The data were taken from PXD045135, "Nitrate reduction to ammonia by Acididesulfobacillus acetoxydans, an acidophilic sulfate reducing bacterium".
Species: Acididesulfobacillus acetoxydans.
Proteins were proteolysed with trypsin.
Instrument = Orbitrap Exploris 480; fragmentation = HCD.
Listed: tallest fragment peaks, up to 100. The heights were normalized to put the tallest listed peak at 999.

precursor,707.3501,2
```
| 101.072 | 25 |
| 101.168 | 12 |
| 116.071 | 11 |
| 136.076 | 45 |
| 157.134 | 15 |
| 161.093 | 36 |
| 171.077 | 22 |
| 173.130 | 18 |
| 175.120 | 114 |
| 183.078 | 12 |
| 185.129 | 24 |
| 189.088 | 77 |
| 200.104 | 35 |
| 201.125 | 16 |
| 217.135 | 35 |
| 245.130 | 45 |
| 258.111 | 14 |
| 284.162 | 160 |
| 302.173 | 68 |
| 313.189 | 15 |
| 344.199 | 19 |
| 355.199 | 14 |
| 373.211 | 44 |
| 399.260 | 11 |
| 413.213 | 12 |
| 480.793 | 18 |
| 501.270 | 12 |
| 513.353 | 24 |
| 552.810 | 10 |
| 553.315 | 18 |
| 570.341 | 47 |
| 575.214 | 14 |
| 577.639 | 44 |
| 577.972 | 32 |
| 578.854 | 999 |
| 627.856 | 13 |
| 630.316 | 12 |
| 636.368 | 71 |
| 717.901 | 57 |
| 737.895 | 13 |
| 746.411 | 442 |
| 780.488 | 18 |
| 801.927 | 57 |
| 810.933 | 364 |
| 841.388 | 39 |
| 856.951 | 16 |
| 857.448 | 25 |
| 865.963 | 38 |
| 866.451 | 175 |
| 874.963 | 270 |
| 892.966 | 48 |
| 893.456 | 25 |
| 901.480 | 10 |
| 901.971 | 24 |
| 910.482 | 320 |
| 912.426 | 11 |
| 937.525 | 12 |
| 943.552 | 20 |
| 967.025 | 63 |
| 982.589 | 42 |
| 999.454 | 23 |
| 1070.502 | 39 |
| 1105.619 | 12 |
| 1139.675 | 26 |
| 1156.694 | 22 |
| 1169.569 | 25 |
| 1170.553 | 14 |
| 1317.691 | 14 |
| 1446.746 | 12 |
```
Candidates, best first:
#1 PFVASAPEAMHEK | 55%
Neutral mass: 1412.686 Da
What each peak is: 217.135 a2, 245.130 b2, 344.199 b3, 413.213 y3, 841.388 y7, 912.426 y8, 999.454 y9, 1070.502 y10, 1169.569 y11